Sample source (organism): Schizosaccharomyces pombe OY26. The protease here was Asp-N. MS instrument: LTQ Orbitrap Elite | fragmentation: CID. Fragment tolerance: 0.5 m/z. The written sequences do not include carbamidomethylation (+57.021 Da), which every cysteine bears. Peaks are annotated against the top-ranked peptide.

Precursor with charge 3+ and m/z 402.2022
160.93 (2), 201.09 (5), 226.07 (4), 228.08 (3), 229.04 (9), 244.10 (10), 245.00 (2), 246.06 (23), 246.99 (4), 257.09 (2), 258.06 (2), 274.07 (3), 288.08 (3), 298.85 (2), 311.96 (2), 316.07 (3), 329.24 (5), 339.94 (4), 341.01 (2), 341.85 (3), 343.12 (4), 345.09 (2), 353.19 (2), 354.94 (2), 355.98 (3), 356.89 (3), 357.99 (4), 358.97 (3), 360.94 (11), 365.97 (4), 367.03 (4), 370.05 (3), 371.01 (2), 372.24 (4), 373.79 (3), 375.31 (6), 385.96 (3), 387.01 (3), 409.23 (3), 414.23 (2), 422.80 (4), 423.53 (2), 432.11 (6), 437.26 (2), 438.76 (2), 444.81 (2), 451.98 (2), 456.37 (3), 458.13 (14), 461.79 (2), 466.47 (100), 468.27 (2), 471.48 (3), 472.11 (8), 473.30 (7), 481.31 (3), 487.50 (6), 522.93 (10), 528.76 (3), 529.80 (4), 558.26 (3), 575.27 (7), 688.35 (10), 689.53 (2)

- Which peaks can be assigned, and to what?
  - y2, 244.10
- y4, 414.23
- y8²⁺, 466.47
- y9²⁺, 522.93
- b2, 274.07
- b8-H2O²⁺, 472.11
- a2, 246.06

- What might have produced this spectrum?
  CINCSRAVPK (very high)

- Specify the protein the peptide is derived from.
  Small ribosomal subunit protein eS26A (rps2601, Q9UT56), residues 23 to 32 (shared; other genes: 1).

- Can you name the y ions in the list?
  y2, y4, y8 and y9.

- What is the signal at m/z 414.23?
  The ion observed at m/z 414.23 is y4. It represents the last 4 residues (AVPK), charge 1+.

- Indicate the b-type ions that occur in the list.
  b2.